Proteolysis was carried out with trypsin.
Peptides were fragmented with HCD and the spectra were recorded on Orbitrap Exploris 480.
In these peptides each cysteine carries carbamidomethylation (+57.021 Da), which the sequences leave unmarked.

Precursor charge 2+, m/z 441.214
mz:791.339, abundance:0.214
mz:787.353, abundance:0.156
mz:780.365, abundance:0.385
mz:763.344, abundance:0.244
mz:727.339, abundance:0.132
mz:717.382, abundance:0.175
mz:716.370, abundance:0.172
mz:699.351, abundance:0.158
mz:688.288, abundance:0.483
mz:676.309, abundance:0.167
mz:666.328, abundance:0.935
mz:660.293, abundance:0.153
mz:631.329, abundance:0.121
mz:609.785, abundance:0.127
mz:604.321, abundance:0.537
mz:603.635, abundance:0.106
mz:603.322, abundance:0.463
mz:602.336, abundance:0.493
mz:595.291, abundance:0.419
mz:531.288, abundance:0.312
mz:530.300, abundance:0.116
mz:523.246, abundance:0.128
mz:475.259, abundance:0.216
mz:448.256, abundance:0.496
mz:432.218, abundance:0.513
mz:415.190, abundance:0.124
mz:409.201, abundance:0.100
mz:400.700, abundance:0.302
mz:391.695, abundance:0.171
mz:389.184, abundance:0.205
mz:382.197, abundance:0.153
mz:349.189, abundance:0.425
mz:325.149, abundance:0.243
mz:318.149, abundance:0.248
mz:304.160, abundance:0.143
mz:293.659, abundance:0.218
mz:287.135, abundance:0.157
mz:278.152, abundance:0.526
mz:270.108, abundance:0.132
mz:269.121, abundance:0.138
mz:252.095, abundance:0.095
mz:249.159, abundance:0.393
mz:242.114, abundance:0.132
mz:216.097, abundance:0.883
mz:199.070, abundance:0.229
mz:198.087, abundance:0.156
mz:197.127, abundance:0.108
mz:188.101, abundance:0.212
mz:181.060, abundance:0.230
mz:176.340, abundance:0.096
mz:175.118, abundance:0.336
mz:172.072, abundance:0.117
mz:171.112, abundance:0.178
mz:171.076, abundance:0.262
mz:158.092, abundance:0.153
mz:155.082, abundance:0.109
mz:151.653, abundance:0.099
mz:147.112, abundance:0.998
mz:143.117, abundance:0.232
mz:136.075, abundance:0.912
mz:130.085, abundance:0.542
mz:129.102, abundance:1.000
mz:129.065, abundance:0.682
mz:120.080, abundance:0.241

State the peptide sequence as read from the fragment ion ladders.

Precursor: m/z 441.214; charge: 2+; neutral mass: 880.413 Da.

Stepping through the y ions from the C-terminus, beginning from water plus a proton (19.018):
y1 147.112: +128.094 = K
y2 278.152: +131.040 = M
y3 349.189: +71.037 = A
y4 448.256: +99.067 = V
y5 595.291: +147.035 = M(+15.99)
y6 666.328: +71.037 = A
y7 780.365: +114.037 = N
What is left from the last y ion to MH+: 101.06 = T

b series read N-terminus first; origin at a proton (1.007):
b2 216.097: +215.090 = a gap that fits N + T, or Q + S (order open)
b3 287.135: +71.038 = A

TNAM[+15.9949]VAMK matches; calculated mass 880.415 Da.

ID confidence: 99%
Peak labels: 147.112 y1, 278.152 y2, 349.189 y3, 448.256 y4, 595.291 y5, 666.328 y6, 780.365 y7, 216.097 b2, 287.135 b3, 129.102 y1-H2O, 130.085 y1-NH3, 716.370 y7-CH4SO, 763.344 y7-NH3, 198.087 b2-H2O, 199.070 b2-NH3, 269.121 b3-H2O, 270.108 b3-NH3, 188.101 a2, 318.149 internal AM[+15.9949]V, 389.184 internal AM[+15.9949]VA